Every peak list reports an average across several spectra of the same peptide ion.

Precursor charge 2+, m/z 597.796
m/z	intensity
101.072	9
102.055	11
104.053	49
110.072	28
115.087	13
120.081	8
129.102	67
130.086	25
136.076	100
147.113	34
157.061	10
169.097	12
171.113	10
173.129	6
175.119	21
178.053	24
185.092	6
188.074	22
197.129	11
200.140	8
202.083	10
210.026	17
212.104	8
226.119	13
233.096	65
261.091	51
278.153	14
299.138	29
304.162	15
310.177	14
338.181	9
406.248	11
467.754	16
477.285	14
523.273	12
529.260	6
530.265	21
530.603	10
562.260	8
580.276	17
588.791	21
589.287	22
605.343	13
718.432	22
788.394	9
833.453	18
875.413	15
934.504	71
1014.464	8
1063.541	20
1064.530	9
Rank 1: METDLQAKMK, probability 99%
PTMs: none
Chemical formula: C49H87N13O17S2
Calculated mass: 1193.5784 Da
Share of listed intensity explained: 55%
From protein: Chaperone protein Skp (skp, P0AEU7)
Residues: 60-69
Species: Escherichia coli
Stretches of unproven order: none
Ions assigned: imm Q 101.072, imm E 102.055, imm M 104.053, y1-H2O 129.102, y1-NH3 130.086, y1 147.113, AK internal 200.140, a2 233.096, b2 261.091, y2 278.153, y3 406.248, y8^2 467.754, y4 477.285, y9-H2O^2 523.273, parent-H2O^2 588.791, parent-NH3^2 589.287, y5 605.343, y6 718.432, y7 833.453, y8 934.504, y9 1063.541, y9 M+1 1064.530

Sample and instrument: The biological material was derived from Escherichia coli. The fragmentation method was HCD.